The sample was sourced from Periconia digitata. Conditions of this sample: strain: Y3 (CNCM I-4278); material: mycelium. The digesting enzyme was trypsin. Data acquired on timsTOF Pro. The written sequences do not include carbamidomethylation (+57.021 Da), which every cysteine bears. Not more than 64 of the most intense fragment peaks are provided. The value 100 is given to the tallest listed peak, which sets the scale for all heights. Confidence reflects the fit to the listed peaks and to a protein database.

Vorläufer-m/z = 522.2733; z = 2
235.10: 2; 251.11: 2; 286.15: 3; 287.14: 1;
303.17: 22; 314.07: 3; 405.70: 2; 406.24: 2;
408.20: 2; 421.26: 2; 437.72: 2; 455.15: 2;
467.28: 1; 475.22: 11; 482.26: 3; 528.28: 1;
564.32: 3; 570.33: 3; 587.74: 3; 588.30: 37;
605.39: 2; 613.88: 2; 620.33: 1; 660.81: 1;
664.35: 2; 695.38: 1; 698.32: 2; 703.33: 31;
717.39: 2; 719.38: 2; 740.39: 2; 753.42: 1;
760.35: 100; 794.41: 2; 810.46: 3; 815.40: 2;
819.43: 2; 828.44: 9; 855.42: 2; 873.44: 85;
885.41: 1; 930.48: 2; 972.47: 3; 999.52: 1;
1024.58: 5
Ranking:
#1 AVLGDLGDQR [99%]
Modified residues: none | Elemental formula: C43H74N14O16 | Precursor mass error: -8.3 ppm | Share of listed intensity explained: 78% | Backbone bonds with an ion: 6 of 9 | Order not shown by the fragments: A1-V2, G7-D8, Q9-R10
Peak identities:
303.17: y2+
475.22: y4+
588.30: y5+
703.33: y6+
760.35: y7+
873.44: y8+
286.15: y2-NH3+
855.42: y8-H2O+